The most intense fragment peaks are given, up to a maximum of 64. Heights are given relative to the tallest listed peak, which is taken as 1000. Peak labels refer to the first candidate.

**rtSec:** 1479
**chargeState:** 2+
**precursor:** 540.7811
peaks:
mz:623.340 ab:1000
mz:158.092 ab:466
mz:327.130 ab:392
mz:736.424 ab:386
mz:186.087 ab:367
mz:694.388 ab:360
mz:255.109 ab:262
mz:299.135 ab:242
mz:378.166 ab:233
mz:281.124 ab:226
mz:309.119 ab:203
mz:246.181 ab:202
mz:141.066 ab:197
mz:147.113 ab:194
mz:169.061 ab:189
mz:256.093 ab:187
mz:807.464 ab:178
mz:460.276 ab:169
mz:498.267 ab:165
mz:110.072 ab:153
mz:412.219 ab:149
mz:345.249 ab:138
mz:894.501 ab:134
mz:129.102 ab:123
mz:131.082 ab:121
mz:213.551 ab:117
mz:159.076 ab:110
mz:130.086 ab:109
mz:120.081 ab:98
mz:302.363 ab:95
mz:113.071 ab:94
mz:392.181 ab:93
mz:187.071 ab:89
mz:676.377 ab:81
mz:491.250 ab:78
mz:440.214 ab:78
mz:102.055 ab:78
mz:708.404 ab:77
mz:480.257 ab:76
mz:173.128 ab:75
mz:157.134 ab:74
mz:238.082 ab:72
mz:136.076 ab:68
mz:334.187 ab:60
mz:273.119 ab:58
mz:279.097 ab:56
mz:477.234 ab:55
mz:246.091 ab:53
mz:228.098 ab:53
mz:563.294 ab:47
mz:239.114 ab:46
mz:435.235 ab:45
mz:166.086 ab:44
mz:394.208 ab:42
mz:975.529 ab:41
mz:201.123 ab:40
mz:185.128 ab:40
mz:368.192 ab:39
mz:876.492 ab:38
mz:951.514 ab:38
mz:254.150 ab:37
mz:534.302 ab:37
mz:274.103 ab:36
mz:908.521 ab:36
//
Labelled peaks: y1+ (147.113), y2+ (246.181), y3+ (345.249), y4+ (460.276), y5+ (623.340), y6+ (736.424), y7+ (807.464), y8+ (894.501), y9+ (951.514), b2+ (187.071), b3+ (274.103), y1-H2O+ (129.102), y1-NH3+ (130.086), b2-H2O+ (169.061), b3-H2O+ (256.093), b4-H2O+ (327.130), b5-H2O+ (440.214), a1+ (102.055), a2+ (159.076), internal AI-CO (157.134), internal AI (185.128), internal YD (279.097), internal YDV (378.166), internal IYD (392.181), internal YDVV (477.234), internal IYDV (491.250), Y immonium (136.076)
Match: EGSAIYDVVK
How sure: very strong
Other candidates: n/a
Elemental formula: C48H77N11O17
Calculated monoisotopic mass: 1079.5499 Da
Precursor mass error: -2.1 ppm
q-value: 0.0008
Stretches of unproven order: none

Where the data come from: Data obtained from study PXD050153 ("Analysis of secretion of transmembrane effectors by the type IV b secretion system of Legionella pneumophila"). The sample was sourced from Legionella pneumophila. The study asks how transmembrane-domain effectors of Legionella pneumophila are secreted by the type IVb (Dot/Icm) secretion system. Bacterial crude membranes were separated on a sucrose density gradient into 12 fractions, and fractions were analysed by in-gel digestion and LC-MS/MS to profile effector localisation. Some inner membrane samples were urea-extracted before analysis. Peptides were generated by digestion with trypsin. Peptides were fragmented with HCD and the spectra were recorded on Q Exactive.